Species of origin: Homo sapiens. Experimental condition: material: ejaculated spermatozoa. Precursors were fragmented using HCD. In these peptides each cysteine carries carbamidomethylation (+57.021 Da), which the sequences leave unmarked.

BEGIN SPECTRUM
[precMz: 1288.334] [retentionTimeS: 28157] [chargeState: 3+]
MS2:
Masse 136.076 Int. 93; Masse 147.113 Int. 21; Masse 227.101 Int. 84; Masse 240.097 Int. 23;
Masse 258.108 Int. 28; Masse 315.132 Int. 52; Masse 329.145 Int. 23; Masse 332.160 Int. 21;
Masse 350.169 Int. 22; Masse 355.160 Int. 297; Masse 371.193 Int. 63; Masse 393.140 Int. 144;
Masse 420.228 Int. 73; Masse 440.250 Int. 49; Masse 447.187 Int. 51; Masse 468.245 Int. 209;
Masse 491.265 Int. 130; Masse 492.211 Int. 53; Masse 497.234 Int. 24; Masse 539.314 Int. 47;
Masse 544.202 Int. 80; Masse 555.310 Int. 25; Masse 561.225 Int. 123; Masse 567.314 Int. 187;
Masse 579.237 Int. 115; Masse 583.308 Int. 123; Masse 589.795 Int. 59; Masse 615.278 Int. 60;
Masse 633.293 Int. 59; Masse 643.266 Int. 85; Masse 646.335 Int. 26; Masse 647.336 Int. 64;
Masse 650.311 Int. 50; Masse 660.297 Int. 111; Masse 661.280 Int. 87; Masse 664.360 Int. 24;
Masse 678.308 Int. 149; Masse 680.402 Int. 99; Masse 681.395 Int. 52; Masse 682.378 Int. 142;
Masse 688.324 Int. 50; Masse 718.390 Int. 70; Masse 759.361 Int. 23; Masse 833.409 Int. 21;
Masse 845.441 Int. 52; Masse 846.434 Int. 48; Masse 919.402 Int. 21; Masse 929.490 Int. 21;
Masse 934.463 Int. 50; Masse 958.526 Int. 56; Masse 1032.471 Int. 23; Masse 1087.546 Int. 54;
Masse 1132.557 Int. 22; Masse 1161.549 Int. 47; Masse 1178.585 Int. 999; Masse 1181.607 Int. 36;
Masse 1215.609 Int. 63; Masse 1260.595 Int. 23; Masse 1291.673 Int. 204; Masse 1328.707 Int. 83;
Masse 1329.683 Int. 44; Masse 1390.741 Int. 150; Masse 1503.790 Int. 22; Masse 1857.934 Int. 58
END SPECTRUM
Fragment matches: 147.11 is y1; 420.23 is y3; 491.27 is y4; 718.39 is y6; 833.41 is y7; 934.46 is y8; 1178.59 is y10; 589.80 is y10^2; 1291.67 is y11; 646.34 is y11^2; 1390.74 is y12; 929.49 is y16^2; 350.17 is b3; 579.24 is b5; 678.31 is b6; 1161.55 is b11; 1260.60 is b12; 332.16 is b3-H2O; 447.19 is b4-NH3; 561.23 is b5-H2O; 660.30 is b6-H2O; 661.28 is b6-NH3; 650.31 is a6; 227.10 is internal PE; 240.10 is internal EQ-H2O; 258.11 is internal EQ; 329.15 is internal NDV; 355.16 is internal PEQ; 371.19 is internal IEQ; 393.14 is internal YND; 468.25 is internal EQLP; 492.21 is internal VYND; 567.31 is internal PEQIV; 583.31 is internal PVTEGV; 688.32 is internal PFTDQV; 136.08 is imm Y
Assignment: SVYNDVPVTEGVVYIEQLPEQIVIPFTDQVACLK - good
Intensity explained: 73% | Bond coverage: 15 of 33 | Protein match: Calcium-binding tyrosine phosphorylation-regulated protein (CABYR, O75952) | Residues: 295-328 | Residues the ladder does not order: S1-Y3, N4-D5, P7-G11, V13-L18, P19-I22, P25-F26, Q29-V30, C32-L33